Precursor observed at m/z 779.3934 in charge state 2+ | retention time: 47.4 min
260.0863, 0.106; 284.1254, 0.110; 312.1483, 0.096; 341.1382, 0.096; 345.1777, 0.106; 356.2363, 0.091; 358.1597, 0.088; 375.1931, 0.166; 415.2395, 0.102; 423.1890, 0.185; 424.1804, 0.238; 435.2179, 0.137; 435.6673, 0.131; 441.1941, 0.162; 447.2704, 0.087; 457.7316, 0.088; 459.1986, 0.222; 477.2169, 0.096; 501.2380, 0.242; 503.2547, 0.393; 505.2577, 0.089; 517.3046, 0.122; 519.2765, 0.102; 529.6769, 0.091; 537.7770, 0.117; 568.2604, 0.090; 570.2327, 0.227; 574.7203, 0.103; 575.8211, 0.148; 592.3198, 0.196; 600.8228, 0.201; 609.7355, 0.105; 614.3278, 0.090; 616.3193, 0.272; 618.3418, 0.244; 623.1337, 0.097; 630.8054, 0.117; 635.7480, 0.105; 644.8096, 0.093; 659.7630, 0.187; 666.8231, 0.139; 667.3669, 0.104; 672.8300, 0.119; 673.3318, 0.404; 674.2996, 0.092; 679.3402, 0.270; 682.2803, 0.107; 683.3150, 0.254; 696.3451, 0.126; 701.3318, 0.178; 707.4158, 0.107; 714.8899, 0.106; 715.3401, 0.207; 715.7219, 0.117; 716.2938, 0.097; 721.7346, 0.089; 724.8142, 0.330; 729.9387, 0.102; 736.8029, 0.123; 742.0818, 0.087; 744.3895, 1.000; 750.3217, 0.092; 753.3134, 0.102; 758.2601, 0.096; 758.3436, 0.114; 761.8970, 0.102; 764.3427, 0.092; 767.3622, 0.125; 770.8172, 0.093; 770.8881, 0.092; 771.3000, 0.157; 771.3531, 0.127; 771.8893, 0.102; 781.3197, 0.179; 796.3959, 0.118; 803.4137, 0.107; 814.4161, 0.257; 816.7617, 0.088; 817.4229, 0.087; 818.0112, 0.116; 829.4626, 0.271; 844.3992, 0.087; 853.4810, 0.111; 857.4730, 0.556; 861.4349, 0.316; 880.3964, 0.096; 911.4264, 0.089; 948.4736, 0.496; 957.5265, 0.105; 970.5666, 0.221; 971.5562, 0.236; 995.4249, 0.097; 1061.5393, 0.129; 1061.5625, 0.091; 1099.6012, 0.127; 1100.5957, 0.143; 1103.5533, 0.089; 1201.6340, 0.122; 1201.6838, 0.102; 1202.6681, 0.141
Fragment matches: 375.19 is y3 +AER, 503.25 is y4 +Q, 744.39 is y6 +QL, 857.47 is y7 +I, 970.57 is y8 +L, 1099.60 is y9 +E, 600.82 is y10++ +T, 714.89 is y12++ +EV, 358.16 is b3 +EEV, 459.20 is b4 +T, 701.33 is b6 +EL, 814.42 is b7 +I, 592.32 is y10-NH3++, 441.19 is b4-H2O, 570.23 is b5-H2O, 683.32 is b6-H2O, 796.40 is b7-H2O, 770.89 is precursor-NH3++, 1100.60 is y9 isotope
Potential peptides:
  EEVTELIQLQAER (prob. 0.90)
Modified residues: none; Elemental formula: C66H112N18O25; Monoisotopic mass: 1556.8046 Da; Error: -20.8 ppm; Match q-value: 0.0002; Observed mass: 1556.772 Da

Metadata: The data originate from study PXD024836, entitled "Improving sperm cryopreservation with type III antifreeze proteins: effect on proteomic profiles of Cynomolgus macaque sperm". The sample: organism: Macaca fascicularis; material: sperm. The proteins underwent trypsin digestion. The mass spectrometer used for acquisition was timsTOF Pro.